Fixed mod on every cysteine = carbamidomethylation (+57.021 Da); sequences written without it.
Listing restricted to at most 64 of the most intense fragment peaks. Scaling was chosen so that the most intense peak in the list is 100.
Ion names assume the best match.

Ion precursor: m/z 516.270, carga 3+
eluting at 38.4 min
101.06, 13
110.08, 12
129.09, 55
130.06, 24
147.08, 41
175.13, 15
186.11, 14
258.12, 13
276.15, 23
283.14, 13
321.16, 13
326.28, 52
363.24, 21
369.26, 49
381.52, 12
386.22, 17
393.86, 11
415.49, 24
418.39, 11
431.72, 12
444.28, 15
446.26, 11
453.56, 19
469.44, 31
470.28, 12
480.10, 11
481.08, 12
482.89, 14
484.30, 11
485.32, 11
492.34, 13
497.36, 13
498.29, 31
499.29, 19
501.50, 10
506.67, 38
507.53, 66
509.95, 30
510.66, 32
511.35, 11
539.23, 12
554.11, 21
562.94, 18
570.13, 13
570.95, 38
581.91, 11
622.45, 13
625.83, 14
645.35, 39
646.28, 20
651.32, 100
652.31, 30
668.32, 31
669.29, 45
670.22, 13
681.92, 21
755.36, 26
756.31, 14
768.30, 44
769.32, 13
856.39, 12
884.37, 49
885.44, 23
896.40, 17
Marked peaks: 110.08 = Imm-H, 175.13 = y1, 276.15 = a3, 369.26 = y3, 415.49 = y11+++, 482.89 = y13+++, 497.36 = y4 or b9++, 554.11 = y10++ or y5, 570.13 = b5, 622.45 = y11++, 651.32 = y6, 652.31 = y6 M+1, 669.29 = b6, 670.22 = b6 M+1, 768.30 = b7, 769.32 = b7 M+1, 896.40 = b8
Peptide call: TSDHEVVQPGKPPR (prob. 99%)
Monoisotopic mass: 1545.7900 Da | Bond coverage: 8 of 13 | Species: Mus musculus | Measured neutral mass: 1545.788 Da

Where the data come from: Organism: Mus musculus. Sample conditions: material: foetal testis; time: embryonic day 16.5; genotype: Spocd1 HA-tagged (Spocd1HA/+); treatment: benzonase; extract: anti-HA immunoprecipitation. The protease used was trypsin. Fragmentation was carried out by HCD, with Orbitrap Fusion Lumos as the instrument. Low-resolution MS/MS; allow 0.5 m/z on fragment masses.